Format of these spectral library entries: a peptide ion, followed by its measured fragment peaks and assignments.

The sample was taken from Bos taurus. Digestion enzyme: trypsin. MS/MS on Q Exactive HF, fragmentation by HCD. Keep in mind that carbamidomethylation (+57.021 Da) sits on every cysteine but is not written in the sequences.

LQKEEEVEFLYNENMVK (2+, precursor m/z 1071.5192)
x=119.061 y=22
x=129.101 y=44 = y1-H2O
x=136.075 y=19 = imm. Y
x=147.112 y=38 = y1
x=169.133 y=59
x=175.118 y=38
x=197.128 y=62
x=201.124 y=34
x=227.485 y=24
x=240.135 y=23
x=242.151 y=33 = b2
x=280.164 y=31
x=298.176 y=80
x=373.208 y=73
x=392.179 y=22
x=397.240 y=20
x=405.142 y=19
x=423.258 y=21
x=430.227 y=21
x=499.281 y=22 = b4
x=526.283 y=36
x=615.300 y=19
x=616.292 y=23
x=628.325 y=20 = b5
x=648.271 y=21
x=649.266 y=22
x=666.384 y=19
x=734.350 y=25 = y6
x=745.336 y=29
x=808.364 y=24
x=811.331 y=25
x=812.338 y=26
x=843.409 y=68
x=897.404 y=36 = y7
x=950.947 y=30 = y15²⁺
x=985.476 y=20 = b8
x=1004.465 y=26
x=1010.493 y=31 = y8
x=1049.045 y=26
x=1053.516 y=50
x=1054.499 y=34
x=1062.036 y=26
x=1062.528 y=41 = p-H2O²⁺
x=1075.491 y=20
x=1157.553 y=40 = y9
x=1243.493 y=19
x=1263.569 y=44
x=1269.613 y=19
x=1286.608 y=39 = y10
x=1377.606 y=30
x=1378.605 y=35
x=1385.664 y=30 = y11
x=1396.766 y=59
x=1397.751 y=37
x=1481.729 y=19
x=1490.723 y=24
x=1514.686 y=27 = y12
x=1525.765 y=25
x=1615.714 y=83
x=1616.711 y=100
x=1637.767 y=21
x=1643.798 y=25
x=1744.748 y=27
x=1772.790 y=23 = y14
Reliability: 99%

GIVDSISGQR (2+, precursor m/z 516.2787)
x=129.102 y=5
x=136.076 y=13
x=143.118 y=36 = a2
x=169.133 y=5
x=171.077 y=8
x=171.113 y=22 = b2
x=173.129 y=10
x=175.119 y=60 = y1
x=189.087 y=11
x=196.145 y=34
x=197.129 y=57
x=199.072 y=23
x=199.183 y=9
x=201.125 y=8
x=214.155 y=31
x=215.105 y=6
x=217.082 y=19
x=224.140 y=17
x=225.124 y=16
x=227.068 y=5
x=227.501 y=5
x=242.152 y=8
x=244.094 y=5
x=271.178 y=9
x=288.204 y=57
x=294.677 y=8
x=303.214 y=9
x=312.155 y=21
x=330.165 y=9
x=351.220 y=11
x=351.713 y=6
x=353.181 y=9
x=387.187 y=13
x=407.761 y=11
x=419.244 y=24
x=447.229 y=23 = y4
x=451.276 y=11
x=467.225 y=6
x=473.319 y=50
x=498.758 y=5
x=499.243 y=5
x=506.799 y=19
x=507.754 y=58
x=530.269 y=5
x=548.284 y=37
x=560.318 y=9 = y5
x=570.339 y=5
x=571.323 y=6
x=588.346 y=100
x=596.269 y=6
x=647.347 y=34 = y6
x=659.319 y=6
x=663.312 y=59
x=701.429 y=65
x=744.379 y=6
x=756.352 y=7
x=762.375 y=54 = y7
x=773.360 y=11
x=774.345 y=38
x=791.370 y=75
x=814.514 y=17
x=861.443 y=33 = y8
x=901.555 y=6
x=904.455 y=14
Reliability: 99%